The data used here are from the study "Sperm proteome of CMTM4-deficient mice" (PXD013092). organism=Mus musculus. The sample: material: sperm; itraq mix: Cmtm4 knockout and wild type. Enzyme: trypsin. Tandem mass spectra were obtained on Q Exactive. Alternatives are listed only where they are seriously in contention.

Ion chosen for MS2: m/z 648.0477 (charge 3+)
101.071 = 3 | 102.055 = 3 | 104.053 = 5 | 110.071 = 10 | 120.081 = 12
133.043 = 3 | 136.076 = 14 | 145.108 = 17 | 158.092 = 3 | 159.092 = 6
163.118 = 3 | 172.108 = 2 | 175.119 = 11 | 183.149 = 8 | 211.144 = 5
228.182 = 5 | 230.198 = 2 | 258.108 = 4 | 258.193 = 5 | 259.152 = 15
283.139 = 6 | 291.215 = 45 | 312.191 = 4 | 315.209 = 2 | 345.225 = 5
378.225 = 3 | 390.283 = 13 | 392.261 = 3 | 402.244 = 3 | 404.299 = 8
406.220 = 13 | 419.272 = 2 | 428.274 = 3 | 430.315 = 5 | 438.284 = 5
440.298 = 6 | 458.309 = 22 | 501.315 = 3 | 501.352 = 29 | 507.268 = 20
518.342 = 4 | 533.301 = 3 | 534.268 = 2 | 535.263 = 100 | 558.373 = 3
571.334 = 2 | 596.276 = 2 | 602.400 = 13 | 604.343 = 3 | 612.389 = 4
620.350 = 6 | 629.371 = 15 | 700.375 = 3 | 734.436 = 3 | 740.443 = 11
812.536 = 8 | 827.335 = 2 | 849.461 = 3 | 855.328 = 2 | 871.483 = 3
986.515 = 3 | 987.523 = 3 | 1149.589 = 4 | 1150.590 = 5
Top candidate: (+144.10)-ISLPGQMTGTPITPLK(+144.10)
Est. probability: 99%
Other possibilities: none in contention
Modifications: an iTRAQ 4-plex tag on the N-terminus and an iTRAQ 4-plex tag on K16; Molecular formula: C82[13C]6H152N20[15N]2O24S; Cleavages seen: 11 of 15; Protein: Golgi reassembly-stacking protein 2 (Gorasp2, Q99JX3); Protein's organism: Mus musculus; Stretches of unproven order: P4-G5, T8-T10, P11-I12
Identified fragments:
101.07  imm. Q
104.05  imm. M
145.11  whole tag
230.20  a1
258.19  b1
283.14  int. PGQ
291.22  y1
312.19  int. TPI
345.23  b2
404.30  y2
430.32  a3
440.30  b3-18
458.31  b3
501.35  y3
602.40  y4
612.39  b5
740.44  b6
812.54  y6
871.48  b7